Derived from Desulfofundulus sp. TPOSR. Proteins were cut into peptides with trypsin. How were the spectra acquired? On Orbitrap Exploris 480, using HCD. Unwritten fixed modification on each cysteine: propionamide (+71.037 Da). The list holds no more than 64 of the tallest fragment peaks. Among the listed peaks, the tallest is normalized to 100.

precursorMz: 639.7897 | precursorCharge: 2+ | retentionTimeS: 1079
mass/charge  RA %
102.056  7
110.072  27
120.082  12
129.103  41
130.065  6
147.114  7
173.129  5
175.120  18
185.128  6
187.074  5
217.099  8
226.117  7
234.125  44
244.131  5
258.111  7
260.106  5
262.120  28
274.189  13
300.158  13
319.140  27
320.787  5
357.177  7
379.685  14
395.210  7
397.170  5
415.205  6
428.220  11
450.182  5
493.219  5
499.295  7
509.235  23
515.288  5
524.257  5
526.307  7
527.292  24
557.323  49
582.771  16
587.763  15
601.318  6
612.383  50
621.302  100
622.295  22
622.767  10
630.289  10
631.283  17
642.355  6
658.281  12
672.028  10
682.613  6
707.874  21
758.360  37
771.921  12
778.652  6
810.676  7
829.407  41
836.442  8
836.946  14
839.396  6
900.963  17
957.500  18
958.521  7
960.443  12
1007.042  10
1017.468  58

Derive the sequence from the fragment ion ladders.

Charge 2+ and m/z 639.7897 put the neutral mass of the precursor at 1277.565 Da.

y ladder, starting at 19.018 for water plus a proton, read from the C-terminus:
y1 175.120: +156.102 = R
y3 395.210: +220.090 = a mass that would fit G + Y
y4 524.257: +129.047 = E
y5 621.302: +97.045 = P
y6 758.360: +137.058 = H
y7 829.407: +71.047 = A
y8 960.443: +131.036 = M
y9 1017.468: +57.025 = G
What remains between the final y ion and the whole peptide (MH+)? 261.10 = a mass that would fit F + N

b ladder (N-terminus first), start = proton (1.007):
b2 262.120: +261.113 = a mass that would fit F + N
b3 319.140: +57.020 = G
b4 450.182: +131.042 = M
b6 658.281: +208.099 = a mass that would fit A + H

From these steps alone: <261.113>GMAHPE<220.090>R.

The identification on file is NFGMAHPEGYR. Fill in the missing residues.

261.113 = NF (calculated 261.111)
220.090 = GY (calculated 220.085)
Total: 1277.561 Da calculated, 1277.565 Da from the precursor.

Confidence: 99%
Interpreted peaks: 102.056 = imm. E, 110.072 = imm. H, 120.082 = imm. F, 175.120 = y1, 187.074 = EG internal, 234.125 = a2, 260.106 = GMA internal, 262.120 = b2, 319.140 = b3, 379.685 = y6^2, 395.210 = y3, 397.170 = GMAH internal, 415.205 = y7^2, 450.182 = b4, 509.235 = y9^2, 524.257 = y4, 582.771 = y10^2, 621.302 = y5, 630.289 = a6, 631.283 = prec-NH3^2, 658.281 = b6, 758.360 = y6, 829.407 = y7, 960.443 = y8, 1017.468 = y9